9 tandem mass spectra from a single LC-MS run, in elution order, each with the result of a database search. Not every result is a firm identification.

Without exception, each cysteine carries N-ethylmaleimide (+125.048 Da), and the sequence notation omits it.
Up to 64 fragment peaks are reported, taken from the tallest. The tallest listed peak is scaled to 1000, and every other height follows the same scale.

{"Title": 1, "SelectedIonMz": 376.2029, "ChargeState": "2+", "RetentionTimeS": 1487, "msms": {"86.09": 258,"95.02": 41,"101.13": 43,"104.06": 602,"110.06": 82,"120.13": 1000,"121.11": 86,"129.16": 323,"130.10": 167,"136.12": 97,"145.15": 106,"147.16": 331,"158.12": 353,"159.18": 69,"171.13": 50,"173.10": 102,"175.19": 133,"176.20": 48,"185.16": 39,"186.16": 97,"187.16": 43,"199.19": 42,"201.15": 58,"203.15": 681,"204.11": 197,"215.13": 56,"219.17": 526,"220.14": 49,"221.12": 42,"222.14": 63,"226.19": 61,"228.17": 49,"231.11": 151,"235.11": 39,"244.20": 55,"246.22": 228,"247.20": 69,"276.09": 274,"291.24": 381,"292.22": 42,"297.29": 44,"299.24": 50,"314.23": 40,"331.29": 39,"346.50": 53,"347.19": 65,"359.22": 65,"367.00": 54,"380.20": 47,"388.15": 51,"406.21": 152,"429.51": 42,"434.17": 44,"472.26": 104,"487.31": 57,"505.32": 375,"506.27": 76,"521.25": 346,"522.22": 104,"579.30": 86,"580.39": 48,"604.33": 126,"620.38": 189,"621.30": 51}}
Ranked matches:
- FVVDSGK | 0.99
Molecular formula: C34H54N8O11
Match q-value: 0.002
Neutral mass: 750.391 Da
Residues the ladder does not order: S5-G6
Peaks accounted for: y1-H2O = 129.16, y1 = 147.16, y2-H2O = 186.16, a2 = 219.17, b2 = 247.20, y3 = 291.24, y4-H2O = 388.15, y4 = 406.21, y5-H2O = 487.31, y5 = 505.32, y5 isotope = 506.27, y6 = 604.33

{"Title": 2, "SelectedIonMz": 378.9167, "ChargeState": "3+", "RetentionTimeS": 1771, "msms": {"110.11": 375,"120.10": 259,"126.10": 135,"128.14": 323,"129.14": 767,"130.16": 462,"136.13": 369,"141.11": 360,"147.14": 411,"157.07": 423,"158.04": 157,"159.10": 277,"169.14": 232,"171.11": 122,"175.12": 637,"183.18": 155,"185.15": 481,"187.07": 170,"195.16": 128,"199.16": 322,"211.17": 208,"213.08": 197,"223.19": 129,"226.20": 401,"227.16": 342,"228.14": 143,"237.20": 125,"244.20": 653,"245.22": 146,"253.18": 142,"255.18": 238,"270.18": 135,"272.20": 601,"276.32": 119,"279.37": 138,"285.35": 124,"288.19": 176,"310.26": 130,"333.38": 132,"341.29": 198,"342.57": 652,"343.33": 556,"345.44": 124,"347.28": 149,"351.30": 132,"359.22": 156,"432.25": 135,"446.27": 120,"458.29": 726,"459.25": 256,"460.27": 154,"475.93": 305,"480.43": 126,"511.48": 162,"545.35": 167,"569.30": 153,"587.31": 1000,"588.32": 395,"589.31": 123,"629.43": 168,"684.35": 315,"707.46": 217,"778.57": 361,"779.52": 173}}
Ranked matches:
- LAGVLVKHGIK | 0.80
Neutral mass: 1133.728 Da
Peaks accounted for: imm H = 110.11, y1-H2O = 129.14, y1 = 147.14, a2 = 157.07, b2 = 185.15, y9 2+ = 475.93, y10 2+ = 511.48

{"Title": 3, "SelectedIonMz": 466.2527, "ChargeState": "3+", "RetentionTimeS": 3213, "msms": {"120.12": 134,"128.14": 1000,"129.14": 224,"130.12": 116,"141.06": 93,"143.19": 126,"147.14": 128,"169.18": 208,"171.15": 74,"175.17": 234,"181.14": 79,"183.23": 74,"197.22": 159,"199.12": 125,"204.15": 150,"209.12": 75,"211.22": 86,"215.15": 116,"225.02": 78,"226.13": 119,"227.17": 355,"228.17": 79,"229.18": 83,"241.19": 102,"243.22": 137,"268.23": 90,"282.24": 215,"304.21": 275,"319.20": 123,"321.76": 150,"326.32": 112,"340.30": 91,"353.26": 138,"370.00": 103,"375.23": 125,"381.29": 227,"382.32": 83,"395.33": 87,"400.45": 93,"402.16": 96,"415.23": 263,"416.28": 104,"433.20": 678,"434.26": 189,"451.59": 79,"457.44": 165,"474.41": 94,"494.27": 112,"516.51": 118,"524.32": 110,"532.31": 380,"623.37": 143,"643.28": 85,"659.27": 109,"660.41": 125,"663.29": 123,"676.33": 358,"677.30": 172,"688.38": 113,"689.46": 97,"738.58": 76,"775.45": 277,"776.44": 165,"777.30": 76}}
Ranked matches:
- VPALLENQVEER | 0.99
Molecular formula: C60H101N17O21
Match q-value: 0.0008
Protein: Serine/threonine-protein kinase RIO1 (RIOK1, Q9BRS2)
Neutral mass: 1395.736 Da
Residues the ladder does not order: V1-P2
Peaks accounted for: a2 = 169.18, y1 = 175.17, b2 = 197.22, b3 = 268.23, y2 = 304.21, a4 = 353.26, b4 = 381.29, b4 isotope = 382.32, y3-H2O = 415.23, y3-H2O isotope = 416.28, y3 = 433.20, y3 isotope = 434.26, b5 = 494.27, y4 = 532.31, b6 = 623.37, y5 = 660.41

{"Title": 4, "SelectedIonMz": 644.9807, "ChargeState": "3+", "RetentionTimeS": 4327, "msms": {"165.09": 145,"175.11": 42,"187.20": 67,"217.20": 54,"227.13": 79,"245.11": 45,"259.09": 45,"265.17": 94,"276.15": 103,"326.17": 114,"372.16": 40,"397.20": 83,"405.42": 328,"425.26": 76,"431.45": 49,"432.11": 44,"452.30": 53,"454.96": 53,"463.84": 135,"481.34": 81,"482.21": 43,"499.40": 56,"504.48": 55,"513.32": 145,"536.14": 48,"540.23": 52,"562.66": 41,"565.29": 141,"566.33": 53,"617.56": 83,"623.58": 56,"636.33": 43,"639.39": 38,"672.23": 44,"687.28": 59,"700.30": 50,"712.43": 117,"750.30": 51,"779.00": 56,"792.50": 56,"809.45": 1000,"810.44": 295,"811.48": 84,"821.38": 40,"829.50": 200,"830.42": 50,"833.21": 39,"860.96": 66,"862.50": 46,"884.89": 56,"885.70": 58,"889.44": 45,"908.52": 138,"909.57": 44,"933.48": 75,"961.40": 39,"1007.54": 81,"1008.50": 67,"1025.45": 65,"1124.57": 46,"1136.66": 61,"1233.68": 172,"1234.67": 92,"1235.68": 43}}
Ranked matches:
- M[+15.9949]QTADHPEVVPFLYNR | 0.99
Molecular formula: C86H129N23O26S
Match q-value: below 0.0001
Protein: Death domain-associated protein 6 (DAXX, Q9UER7)
Neutral mass: 1931.920 Da
Residues the ladder does not order: M1-Q2, A4-H6, Y14-N15
Peaks accounted for: y1 = 175.11, b2-NH3 = 259.09, b2 = 276.15, y6 2+ = 405.42, y3 = 452.30, b8 2+ = 463.84, b9 2+ = 513.32, y4 = 565.29, y4 isotope = 566.33, y10 2+ = 617.56, b6 = 700.30, y5 = 712.43, y13 2+ = 779.00, y6-NH3 = 792.50, y6 = 809.45, y6 isotope = 810.44, y14 2+ = 829.50, y7 = 908.52, y7 isotope = 909.57, y8 = 1007.54, b9 = 1025.45, b10 = 1124.57, y9 = 1136.66, y10 = 1233.68, y10 isotope = 1234.67

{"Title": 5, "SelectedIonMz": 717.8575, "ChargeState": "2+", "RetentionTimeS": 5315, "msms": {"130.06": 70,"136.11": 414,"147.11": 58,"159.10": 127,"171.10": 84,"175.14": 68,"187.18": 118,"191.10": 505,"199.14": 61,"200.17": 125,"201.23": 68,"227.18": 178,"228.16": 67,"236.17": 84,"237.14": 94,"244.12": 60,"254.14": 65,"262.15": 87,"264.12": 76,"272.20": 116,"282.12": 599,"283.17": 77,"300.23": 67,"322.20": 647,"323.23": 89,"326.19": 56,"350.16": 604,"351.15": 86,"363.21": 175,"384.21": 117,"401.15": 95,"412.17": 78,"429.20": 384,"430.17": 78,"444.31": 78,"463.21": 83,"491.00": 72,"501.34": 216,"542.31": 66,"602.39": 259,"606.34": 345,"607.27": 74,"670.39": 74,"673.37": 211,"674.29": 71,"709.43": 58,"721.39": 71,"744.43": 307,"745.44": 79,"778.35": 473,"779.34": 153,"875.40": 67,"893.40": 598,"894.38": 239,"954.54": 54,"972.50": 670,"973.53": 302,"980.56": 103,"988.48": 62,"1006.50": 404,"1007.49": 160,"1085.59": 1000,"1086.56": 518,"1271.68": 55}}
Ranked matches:
- YWLCAATGPSIK | 0.99
Molecular formula: C67H99N15O18S
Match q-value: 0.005
Protein: Small ribosomal subunit protein RACK1 (RACK1, P63244)
Neutral mass: 1433.700 Da
Residues the ladder does not order: P9-I11
Peaks accounted for: y1-NH3 = 130.06, y1 = 147.11, imm W = 159.10, a2 = 322.20, b2 = 350.16, b2 isotope = 351.15, y4 = 444.31, b3 = 463.21, y5 = 501.34, y6 = 602.39, y7 = 673.37, y8 = 744.43, y8 isotope = 745.44, y9-H2O = 954.54, y9 = 972.50, y9 isotope = 973.53, y10 = 1085.59, y10 isotope = 1086.56, y11 = 1271.68

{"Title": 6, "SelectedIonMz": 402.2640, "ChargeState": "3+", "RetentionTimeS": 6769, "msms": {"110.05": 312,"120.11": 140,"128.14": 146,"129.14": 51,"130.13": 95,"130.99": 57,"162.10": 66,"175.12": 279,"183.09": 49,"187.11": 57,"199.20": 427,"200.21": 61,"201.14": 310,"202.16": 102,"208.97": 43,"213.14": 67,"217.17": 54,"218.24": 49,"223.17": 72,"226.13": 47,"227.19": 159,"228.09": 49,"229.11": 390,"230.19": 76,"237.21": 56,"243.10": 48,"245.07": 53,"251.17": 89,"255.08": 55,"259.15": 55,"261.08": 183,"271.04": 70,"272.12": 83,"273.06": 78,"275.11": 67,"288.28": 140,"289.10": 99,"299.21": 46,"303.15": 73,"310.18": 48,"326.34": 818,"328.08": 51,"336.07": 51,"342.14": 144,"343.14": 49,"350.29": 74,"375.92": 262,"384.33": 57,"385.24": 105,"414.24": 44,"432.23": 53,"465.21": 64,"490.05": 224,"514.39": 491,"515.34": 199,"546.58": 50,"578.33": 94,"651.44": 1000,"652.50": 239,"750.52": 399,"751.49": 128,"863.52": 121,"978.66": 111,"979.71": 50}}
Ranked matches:
- IIDLVHLLLR | 0.99
Molecular formula: C57H101N15O13
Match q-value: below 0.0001
Protein: Melanoma-associated antigen 11 (MAGEA11, P43364)
Neutral mass: 1203.770 Da
Residues the ladder does not order: none
Peaks accounted for: imm H = 110.05, y1 = 175.12, a2 = 199.20, y3 2+ = 201.14, b2 = 227.19, y6 3+ = 251.17, y2 = 288.28, y5 2+ = 326.34, b3 = 342.14, y6 2+ = 375.92, y3-NH3 = 384.33, y7 2+ = 432.23, y8 2+ = 490.05, y4 = 514.39, y4 isotope = 515.34, y9 2+ = 546.58, y5 = 651.44, y5 isotope = 652.50, y6 = 750.52, y6 isotope = 751.49, y7 = 863.52, y8 = 978.66, y8 isotope = 979.71

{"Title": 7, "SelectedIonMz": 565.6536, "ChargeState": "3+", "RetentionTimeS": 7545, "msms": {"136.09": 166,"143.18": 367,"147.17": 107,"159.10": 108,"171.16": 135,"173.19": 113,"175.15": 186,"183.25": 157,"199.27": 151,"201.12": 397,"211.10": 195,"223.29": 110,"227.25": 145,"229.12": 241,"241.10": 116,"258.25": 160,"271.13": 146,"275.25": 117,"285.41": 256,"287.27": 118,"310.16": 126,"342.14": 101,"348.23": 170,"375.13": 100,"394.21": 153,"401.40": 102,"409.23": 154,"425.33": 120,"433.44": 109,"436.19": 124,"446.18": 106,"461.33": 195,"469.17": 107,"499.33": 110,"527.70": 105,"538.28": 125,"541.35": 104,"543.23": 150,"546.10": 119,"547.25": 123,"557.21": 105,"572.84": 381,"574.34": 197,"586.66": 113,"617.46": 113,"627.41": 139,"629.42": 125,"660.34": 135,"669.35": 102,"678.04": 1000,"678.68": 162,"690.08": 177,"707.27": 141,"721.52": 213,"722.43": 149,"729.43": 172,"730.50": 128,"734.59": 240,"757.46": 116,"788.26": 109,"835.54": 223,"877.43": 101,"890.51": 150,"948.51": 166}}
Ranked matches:
- GINTFTLLNFLINSK | 0.99
Molecular formula: C79H127N19O22
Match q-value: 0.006
Protein: Protein downstream neighbor of Son (DONSON, Q9NYP3)
Neutral mass: 1693.939 Da
Residues the ladder does not order: G1-I2, N3-L7, N13-S14
Peaks accounted for: a2 = 143.18, y1 = 147.17, b2 = 171.16, y3 = 348.23, y4 = 461.33, y10-H2O 2+ = 572.84, y5 = 574.34, y6 = 721.52, b7-H2O = 729.43, y7 = 835.54, y8 = 948.51

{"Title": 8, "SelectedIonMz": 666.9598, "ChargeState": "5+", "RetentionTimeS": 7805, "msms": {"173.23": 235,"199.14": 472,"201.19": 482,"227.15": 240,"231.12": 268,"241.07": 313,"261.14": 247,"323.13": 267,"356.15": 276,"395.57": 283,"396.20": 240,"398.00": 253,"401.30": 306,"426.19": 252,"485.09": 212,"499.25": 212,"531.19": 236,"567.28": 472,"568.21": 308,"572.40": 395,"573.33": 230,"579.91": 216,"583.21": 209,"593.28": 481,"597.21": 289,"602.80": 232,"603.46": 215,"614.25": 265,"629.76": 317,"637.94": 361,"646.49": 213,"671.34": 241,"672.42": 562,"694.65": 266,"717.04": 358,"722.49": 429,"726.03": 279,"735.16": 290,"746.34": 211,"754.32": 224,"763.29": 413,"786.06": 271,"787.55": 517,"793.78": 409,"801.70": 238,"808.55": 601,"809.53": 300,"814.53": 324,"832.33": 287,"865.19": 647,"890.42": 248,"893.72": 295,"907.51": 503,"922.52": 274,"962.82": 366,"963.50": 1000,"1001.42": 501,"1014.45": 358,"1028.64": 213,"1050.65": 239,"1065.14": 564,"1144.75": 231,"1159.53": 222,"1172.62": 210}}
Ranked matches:
- VTEDPALILHLTSVLLFQFSTHSMLHAPGR | 0.90
Molecular formula: C152H240N40O42S
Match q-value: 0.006
Protein: E3 UFM1-protein ligase 1 (UFL1, O94874)
Neutral mass: 3329.763 Da
Residues the ladder does not order: V1-T2, D4-L9, H10-L11, S13-L15, Q18-R30
Peaks accounted for: a2 = 173.23, b2 = 201.19, y13 2+ = 735.16, y21 3+ = 793.78, y14 2+ = 808.55, y15 2+ = 865.19, y27 3+ = 1001.42, y18 2+ = 1014.45, y19 2+ = 1065.14

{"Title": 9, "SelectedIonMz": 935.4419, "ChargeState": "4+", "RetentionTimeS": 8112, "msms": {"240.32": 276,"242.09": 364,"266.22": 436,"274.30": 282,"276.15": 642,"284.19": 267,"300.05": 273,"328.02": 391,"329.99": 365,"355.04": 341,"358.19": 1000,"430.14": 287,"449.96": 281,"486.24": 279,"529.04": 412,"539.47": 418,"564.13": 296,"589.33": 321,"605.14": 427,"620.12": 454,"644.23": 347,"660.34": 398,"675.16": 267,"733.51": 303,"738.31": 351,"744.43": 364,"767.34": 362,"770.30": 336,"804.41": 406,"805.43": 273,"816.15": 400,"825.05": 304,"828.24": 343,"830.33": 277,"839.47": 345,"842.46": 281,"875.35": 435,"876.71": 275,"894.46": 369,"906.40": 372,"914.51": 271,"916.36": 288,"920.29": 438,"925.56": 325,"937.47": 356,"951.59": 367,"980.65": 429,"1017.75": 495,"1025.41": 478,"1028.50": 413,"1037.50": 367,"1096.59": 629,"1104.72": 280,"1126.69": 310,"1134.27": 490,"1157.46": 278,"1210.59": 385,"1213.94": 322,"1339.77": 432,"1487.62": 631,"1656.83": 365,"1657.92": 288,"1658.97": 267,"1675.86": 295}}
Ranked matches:
- FQSSAVMALQEACESYLVGLFEDTNLCAIHAK | 0.85
Molecular formula: C165H252N40O53S3
Neutral mass: 3737.738 Da
Residues the ladder does not order: F1-Q2, S3-V18, G19-F21, D23-L26, A28-I29, H30-K32
Peaks accounted for: b2 = 276.15, y3 = 355.04, y5 = 539.47, y6 = 767.34, b8-H2O = 804.41, b8-H2O isotope = 805.43, y10 = 1210.59, y11 = 1339.77, y14 = 1656.83, y14 isotope = 1657.92

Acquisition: Species in the dataset: Homo sapiens and Mus musculus. In situ TCA precipitation, lysis with NEM thiol blocking, acetone re-precipitation, in-gel trypsin digestion; C18 nanoLC 130-min gradient, Orbitrap Fusion Lumos with FAIMS (-40/-55/-70 V), DDA with HCD and ion-trap MS2. Recorded for this sample: extract: in-gel tryptic digest. Proteins were digested with trypsin. The instrument was Orbitrap Fusion Lumos, and the fragmentation method was HCD. Fragments were measured at unit resolution, so match them within 0.5 m/z.